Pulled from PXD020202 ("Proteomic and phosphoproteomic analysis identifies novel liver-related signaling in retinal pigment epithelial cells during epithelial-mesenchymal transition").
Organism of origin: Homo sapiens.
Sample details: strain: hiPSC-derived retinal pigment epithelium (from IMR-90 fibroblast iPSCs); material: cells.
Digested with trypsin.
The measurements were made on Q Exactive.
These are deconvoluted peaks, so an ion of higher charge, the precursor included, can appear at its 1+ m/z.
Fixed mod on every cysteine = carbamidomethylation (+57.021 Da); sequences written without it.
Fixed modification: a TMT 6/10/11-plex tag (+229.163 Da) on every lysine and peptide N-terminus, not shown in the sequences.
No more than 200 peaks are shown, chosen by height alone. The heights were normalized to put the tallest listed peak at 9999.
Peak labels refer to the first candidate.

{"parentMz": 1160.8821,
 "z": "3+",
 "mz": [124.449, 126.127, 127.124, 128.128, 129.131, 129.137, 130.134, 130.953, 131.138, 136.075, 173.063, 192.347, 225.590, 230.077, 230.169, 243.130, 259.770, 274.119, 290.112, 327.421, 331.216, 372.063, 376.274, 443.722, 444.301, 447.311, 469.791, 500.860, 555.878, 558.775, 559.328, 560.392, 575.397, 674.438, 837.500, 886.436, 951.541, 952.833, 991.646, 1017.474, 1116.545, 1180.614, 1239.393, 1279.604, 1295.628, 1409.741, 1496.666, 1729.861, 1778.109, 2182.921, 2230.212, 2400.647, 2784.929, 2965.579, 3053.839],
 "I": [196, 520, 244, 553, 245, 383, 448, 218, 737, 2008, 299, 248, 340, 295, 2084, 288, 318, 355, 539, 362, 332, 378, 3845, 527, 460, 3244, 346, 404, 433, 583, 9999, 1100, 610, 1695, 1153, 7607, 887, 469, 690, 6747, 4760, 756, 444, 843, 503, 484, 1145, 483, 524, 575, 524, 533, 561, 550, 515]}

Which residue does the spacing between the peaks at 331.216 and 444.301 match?
A gap of 113.085 fits leucine or isoleucine (L/I), residue mass 113.084.

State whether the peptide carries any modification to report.
Negative.

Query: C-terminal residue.
Lysine, symbol K.

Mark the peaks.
{"376.274": "y1", "447.311": "y2", "560.392": "y3", "674.438": "y4", "837.500": "y5", "951.541": "y6", "1180.614": "y8", "1295.628": "y9", "331.216": "b1", "444.301": "b2", "559.328": "b3", "886.436": "b6", "1017.474": "b7", "1116.545": "b8", "1279.604": "b9", "1496.666": "b11", "230.077": "internal DN", "136.075": "imm Y", "230.169": "whole tag", "126.127": "reporter ion", "127.124": "reporter ion", "128.128": "reporter ion", "129.131": "reporter ion", "129.137": "reporter ion", "130.134": "reporter ion", "131.138": "reporter ion"}

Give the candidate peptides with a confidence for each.
1. TLDPDDMVYCGIYDNALDNDNYNLAK	0.99

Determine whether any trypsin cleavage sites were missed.
There are none.

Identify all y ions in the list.
y1, y2, y3, y4, y5, y6, y8 and y9.

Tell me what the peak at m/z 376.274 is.
The signal at m/z 376.274 corresponds to y1, namely the last residue (K), charge 1+.